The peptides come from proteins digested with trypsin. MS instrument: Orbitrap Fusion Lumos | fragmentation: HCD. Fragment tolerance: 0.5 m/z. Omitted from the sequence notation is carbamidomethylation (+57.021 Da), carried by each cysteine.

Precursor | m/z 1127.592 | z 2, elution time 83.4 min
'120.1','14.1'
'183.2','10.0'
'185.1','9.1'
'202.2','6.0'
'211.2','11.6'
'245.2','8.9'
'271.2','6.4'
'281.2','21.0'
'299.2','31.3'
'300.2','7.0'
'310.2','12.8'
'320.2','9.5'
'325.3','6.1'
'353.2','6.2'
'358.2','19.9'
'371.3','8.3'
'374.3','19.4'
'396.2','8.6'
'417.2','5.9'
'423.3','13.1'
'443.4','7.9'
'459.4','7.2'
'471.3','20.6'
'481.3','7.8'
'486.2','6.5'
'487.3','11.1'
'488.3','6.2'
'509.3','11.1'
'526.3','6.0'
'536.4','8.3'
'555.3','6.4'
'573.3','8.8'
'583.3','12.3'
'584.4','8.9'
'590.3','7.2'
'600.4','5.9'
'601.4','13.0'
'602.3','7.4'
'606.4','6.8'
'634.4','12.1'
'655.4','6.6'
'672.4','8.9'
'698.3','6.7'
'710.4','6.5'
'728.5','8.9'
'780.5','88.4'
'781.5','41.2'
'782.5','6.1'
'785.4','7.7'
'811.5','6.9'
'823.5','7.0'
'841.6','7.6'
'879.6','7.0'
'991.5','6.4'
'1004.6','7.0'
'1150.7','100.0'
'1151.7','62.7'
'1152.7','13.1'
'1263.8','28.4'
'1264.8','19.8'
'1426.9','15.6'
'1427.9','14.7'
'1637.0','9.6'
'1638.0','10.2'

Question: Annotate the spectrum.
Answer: y10 1150.7, y6 780.5, y10 M+1 1151.7, y6 M+1 781.5, y11 1263.8, y11 M+1 1264.8, y12 1426.9, y12 M+1 1427.9, imm F 120.1, y3 423.3, b6-NH3 601.4, y2 310.2, y14 M+1 1638.0, y14 1637.0, b3 320.2, y4 536.4, a6 590.3, y7 879.6, b8-NH3 811.5, b7-NH3 698.3, b5-H2O 486.2, b9 991.5, b4 417.2, b6-H2O 600.4

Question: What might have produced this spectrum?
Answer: DGFPSNPIYLPSSVPFLLYK [high]

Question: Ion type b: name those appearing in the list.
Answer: b3, b4 and b9.